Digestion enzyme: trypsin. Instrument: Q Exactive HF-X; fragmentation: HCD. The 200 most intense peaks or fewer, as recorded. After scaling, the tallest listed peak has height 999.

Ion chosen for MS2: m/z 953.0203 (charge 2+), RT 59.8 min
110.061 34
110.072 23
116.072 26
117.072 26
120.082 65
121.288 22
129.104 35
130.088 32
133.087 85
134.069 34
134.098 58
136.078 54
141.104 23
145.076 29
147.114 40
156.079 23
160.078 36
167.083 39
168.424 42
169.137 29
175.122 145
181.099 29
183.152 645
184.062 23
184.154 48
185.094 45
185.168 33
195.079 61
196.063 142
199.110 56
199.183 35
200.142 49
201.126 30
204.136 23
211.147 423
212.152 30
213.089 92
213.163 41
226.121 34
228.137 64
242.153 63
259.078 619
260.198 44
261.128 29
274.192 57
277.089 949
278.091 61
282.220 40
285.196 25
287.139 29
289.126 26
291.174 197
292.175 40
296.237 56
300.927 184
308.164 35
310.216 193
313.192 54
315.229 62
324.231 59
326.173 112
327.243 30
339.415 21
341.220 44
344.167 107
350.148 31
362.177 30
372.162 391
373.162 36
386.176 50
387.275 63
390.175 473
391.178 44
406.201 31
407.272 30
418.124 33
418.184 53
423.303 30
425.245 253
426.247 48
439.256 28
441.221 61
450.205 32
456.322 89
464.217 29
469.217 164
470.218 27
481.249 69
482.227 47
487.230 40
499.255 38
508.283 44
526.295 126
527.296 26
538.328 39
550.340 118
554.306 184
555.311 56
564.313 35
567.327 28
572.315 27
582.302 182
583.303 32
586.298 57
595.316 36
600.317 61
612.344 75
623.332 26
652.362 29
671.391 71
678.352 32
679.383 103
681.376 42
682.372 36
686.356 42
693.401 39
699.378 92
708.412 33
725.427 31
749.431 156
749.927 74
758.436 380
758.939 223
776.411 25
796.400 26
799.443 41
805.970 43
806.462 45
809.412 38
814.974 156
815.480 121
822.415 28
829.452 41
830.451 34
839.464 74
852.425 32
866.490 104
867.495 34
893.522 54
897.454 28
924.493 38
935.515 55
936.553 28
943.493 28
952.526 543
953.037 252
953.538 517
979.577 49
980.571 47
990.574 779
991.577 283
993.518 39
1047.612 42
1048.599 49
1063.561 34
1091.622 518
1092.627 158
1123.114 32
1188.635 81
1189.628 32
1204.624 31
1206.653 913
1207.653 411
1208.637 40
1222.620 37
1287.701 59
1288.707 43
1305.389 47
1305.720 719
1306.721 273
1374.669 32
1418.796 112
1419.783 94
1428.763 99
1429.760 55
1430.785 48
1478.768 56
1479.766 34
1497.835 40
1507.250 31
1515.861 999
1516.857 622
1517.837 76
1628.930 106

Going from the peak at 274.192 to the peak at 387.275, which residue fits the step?
Observed difference: 113.083. Matching residue: leucine or isoleucine (L/I). Residue mass: 113.084.

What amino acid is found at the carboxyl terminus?
The residue is arginine (R).

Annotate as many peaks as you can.
175.122 [y1 +R], 274.192 [y2 +V], 387.275 [y3 +I], 550.340 [y4 +Y], 679.383 [y5 +E], 893.522 [y7 +TI], 990.574 [y8 +P], 1091.622 [y9 +T], 1206.653 [y10 +D], 1305.720 [y11 +V], 1418.796 [y12 +I], 1515.861 [y13 +P], 758.436 [y13^2+], 1628.930 [y14 +L], 814.974 [y14^2+], 277.089 [b2 +EM(ox)], 390.175 [b3 +L], 487.230 [b4 +P], 600.317 [b5 +I], 699.378 [b6 +V], 1188.635 [y10-18], 595.316 [y10-17^2+], 1287.701 [y11-18], 1497.835 [y13-18], 749.431 [y13-18^2+], 805.970 [y14-18^2+], 213.089 [b2-64], 259.078 [b2-18], 326.173 [b3-64], 372.162 [b3-18], 469.217 [b4-18], 582.302 [b5-18], 681.376 [b6-18], 796.400 [b7-18], 897.454 [b8-18], 1208.637 [b11-18], 362.177 [a3], 572.315 [a5], 671.391 [a6], 181.099 [int TP-18], 183.152 [int LP-28], 185.168 [int IV-28], 199.110 [int TP], 211.147 [int LP], 213.163 [int IV], 261.128 [int M(ox)L], 310.216 [int PIV], 324.231 [int LPI], 406.201 [int IEY], 423.303 [int LPIV], 425.245 [int PIVD], 526.295 [int PIVDT], 136.078 [Imm-Y], 184.154 [int LP-28 isotope], 212.152 [int LP isotope], 278.091 [b2 isotope], 373.162 [b3-18 isotope], 391.178 [b3 isotope], 426.247 [int PIVD isotope], 470.218 [b4-18 isotope], 527.296 [int PIVDT isotope], 583.303 [b5-18 isotope], 749.927 [y13-18^2+ isotope], 758.939 [y13^2+ isotope], 815.480 [y14^2+ isotope], 991.577 [y8 isotope], 1092.627 [y9 isotope], 1207.653 [y10 isotope], 1288.707 [y11-18 isotope], 1306.721 [y11 isotope], 1516.857 [y13 isotope]

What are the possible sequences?
EM(ox)LPIVDTPTIEYIVR 0.99

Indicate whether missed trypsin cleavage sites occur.
Missed sites: 0.

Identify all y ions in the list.
y1, y2, y3, y4, y5, y7, y8, y9, y10, y11, y12, y13 and y14.